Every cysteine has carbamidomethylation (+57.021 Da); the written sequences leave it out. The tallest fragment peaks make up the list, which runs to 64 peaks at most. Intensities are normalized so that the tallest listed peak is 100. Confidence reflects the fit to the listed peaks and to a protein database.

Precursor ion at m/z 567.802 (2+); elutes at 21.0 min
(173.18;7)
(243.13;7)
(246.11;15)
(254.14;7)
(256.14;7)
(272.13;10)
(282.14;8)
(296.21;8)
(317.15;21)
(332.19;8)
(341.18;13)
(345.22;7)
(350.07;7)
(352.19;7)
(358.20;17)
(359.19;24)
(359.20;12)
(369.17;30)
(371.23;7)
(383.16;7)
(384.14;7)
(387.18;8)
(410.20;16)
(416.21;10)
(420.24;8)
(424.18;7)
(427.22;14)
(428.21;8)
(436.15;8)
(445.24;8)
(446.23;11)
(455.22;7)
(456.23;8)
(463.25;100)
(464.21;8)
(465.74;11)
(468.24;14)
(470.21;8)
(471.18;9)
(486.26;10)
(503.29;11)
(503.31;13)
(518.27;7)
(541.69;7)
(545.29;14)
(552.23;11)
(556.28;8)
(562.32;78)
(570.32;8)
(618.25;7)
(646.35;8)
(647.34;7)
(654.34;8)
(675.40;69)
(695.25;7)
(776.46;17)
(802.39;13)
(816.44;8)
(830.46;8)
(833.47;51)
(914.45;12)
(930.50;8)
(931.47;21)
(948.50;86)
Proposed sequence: SVDGTIVSQTK (50%) / SVDGTLVSQTK (50%)
These differ only by I and L, which have the same mass.
Observed mass: 1133.589 Da
Marked peaks for the first candidate:
y3-H2O 358.20
y3-NH3 359.19
int GTIV 371.23
int DGTI 387.18
int VSQT 416.21
y4-H2O 445.24
y4-NH3 446.23
y4 463.25
y9-H2O^2 465.74
y5-NH3 545.29
y5 562.32
b7-H2O 654.34
y6 675.40
y7 776.46
y8-NH3 816.44
y8 833.47
y9-H2O 930.50
y9-NH3 931.47
y9 948.50

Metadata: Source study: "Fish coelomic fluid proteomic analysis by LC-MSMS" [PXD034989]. Digest: trypsin. Source instrument: timsTOF Pro.